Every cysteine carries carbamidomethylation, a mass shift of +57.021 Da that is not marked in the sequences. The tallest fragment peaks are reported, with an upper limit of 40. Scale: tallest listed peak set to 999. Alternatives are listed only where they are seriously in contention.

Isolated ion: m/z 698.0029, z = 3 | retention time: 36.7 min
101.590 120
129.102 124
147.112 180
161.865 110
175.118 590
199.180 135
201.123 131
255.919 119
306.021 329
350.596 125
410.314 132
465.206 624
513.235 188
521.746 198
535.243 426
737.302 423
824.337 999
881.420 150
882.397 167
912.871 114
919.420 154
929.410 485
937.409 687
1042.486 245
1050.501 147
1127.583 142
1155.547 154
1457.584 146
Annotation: y1+ = 175.118; y5+ = 535.243; y7+ = 737.302; y8+ = 824.337; y9+ = 937.409; y10+ = 1050.501; b8+ = 929.410; b8++ = 465.206; b9+ = 1042.486; b9++ = 521.746; b9-NH3++ = 513.235; int. LS = 201.123
Hits:
  NSEGRQEQLLLSSDSASDR: 90%
Modifications: none; Theoretical neutral mass: 2090.9829 Da; From protein: Rho guanine nucleotide exchange factor 16 (ARHGEF16, Q5VV41)

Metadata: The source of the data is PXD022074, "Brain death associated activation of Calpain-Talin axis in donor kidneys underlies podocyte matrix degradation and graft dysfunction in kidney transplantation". The sample material stems from Homo sapiens. The sample was digested using trypsin. What were the spectra measured on? Q Exactive HF.